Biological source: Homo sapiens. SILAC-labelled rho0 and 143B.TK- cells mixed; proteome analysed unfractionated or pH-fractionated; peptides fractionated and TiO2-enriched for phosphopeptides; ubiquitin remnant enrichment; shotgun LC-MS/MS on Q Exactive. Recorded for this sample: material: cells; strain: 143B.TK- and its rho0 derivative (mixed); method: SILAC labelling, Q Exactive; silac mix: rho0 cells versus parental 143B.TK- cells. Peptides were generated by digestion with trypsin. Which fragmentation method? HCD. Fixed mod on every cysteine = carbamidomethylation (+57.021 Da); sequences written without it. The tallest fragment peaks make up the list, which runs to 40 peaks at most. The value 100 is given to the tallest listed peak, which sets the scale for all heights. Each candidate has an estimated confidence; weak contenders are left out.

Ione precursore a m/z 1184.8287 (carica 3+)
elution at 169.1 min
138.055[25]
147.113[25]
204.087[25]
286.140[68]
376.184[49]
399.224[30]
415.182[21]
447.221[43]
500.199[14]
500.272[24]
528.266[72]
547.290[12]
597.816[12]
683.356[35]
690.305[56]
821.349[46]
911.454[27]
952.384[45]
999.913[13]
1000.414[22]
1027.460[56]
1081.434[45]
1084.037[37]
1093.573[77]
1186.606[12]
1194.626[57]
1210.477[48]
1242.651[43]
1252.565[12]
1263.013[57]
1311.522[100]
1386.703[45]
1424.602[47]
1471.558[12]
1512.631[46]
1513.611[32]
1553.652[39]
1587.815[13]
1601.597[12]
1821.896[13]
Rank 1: EGVIEPDTDAPQEMGDENAEITEEMMDQANDK as its M+1 isotope (90%)
Modifications: none; Calculated mass: 3550.4546 Da; Backbone bonds with an ion: 16 of 31; Taxon: Homo sapiens; Order not fixed by the main ion series: E1-V3, P6-A10, P11-Q12, E13-A19, D27-Q28, N30-D31
Ions assigned:
| m/z | ion |
|---|---|
| 1311.522 | y11 |
| 528.266 | b5 |
| 286.140 | b3 |
| 1263.013 | y22(2+) |
| 690.305 | y6 |
| 1027.460 | b10 |
| 376.184 | y3 |
| 1210.477 | y10 |
| 1424.602 | y12 |
| 821.349 | y7 |
| 952.384 | y8 |
| 1081.434 | y9 |
| 447.221 | y4 |
| 1553.652 | y13 |
| 399.224 | b4 |
| 147.113 | y1 |
| 500.272 | a5 |
| 500.199 | PDTDA internal |
| 1252.565 | b12 |